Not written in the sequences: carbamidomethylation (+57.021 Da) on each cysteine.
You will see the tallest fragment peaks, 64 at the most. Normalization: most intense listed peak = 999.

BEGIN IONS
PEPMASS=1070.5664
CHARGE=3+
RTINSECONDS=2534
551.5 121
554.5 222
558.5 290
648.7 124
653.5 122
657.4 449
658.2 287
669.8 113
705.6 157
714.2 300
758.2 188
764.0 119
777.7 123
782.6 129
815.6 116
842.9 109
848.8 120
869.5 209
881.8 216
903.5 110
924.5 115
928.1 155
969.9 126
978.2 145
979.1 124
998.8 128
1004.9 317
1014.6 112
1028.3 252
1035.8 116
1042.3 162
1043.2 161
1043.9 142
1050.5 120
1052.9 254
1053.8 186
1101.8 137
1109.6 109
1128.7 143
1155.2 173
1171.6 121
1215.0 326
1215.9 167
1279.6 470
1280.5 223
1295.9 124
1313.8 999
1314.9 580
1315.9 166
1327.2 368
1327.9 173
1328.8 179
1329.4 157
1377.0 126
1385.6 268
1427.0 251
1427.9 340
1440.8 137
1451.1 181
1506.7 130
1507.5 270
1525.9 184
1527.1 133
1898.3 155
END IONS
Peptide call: VVIELVESEEKTASGIVLPDSAKEKPQEGK
Confidence: confident, 99%
PTMs: none
Theoretical neutral mass: 3208.7079 Da
Intensity explained: 60%
Bonds covered: 17 of 29
Protein's organism: Bacillus subtilis
Marked peaks: 551.5: y10^2, 554.5: b5, 558.5: y5, 653.5: b6, 657.4: y12^2, 714.2: y13^2, 758.2: b14^2, 777.7: b15-H2O^2, 782.6: b7, 815.6: y7, 848.8: y16^2, 978.2: y19^2, 1004.9: y28^3, 1014.6: y9, 1042.3: y20^2, 1101.8: y10, 1109.6: b10-H2O, 1171.6: y22^2, 1215.0: y23^2, 1279.6: y24^2, 1295.9: y12-H2O, 1313.8: y12, 1314.9: y12+i, 1327.2: b25^2, 1328.8: y25^2, 1385.6: y26^2, 1427.0: y13, 1427.9: b13, 1440.8: y27-H2O^2, 1506.7: y28^2, 1525.9: y14, 1527.1: y14+i

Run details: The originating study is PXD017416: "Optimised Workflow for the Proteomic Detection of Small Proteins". Origin (species): Bacillus subtilis subsp. subtilis str. 168. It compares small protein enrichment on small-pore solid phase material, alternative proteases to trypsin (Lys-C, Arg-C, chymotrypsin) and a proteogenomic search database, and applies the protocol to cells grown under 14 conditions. Conditions of this sample: strain: 168 trp+; material: cells (intracellular proteins); extract: Arg-C digest; method: LTQ Orbitrap Elite, CID. Digestion of the proteins employed trypsin. Fragmentation by CID. Fragment tolerance: 0.5 m/z.